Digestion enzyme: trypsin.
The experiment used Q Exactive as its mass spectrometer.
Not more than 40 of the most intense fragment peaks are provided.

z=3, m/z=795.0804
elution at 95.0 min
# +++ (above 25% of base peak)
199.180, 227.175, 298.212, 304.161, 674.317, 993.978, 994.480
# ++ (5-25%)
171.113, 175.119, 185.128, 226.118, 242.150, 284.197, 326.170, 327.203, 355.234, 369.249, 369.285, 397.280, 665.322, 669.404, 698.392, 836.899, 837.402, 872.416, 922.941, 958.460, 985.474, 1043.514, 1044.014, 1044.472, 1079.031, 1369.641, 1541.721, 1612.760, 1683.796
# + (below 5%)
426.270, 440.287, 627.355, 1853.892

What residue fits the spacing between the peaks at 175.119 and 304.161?
The step is 129.042; glutamate (E) has residue mass 129.043 and matches it.

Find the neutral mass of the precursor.
2382.219 Da, i.e. (m/z − 1.00728) × 3.

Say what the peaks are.
175.119 y1 | 304.161 y2 | 665.322 y5 | 674.317 y11^2 | 836.899 y14^2 | 872.416 y15^2 | 922.941 y16^2 | 958.460 y17^2 | 993.978 y18^2 | 1043.514 y19^2 | 1079.031 y20^2 | 227.175 b2 | 298.212 b3 | 397.280 b4 | 199.180 a2 | 369.285 a4 | 171.113 int. AV | 185.128 int. LA | 242.150 int. AVA | 284.197 int. LAV | 326.170 int. PLD | 355.234 int. LAVA | 837.402 y14^2 13C | 994.480 y18^2 13C | 1044.014 y19^2 13C

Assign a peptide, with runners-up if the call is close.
{"LLAVAATAPLDAPNRDEVFDER": "99%"}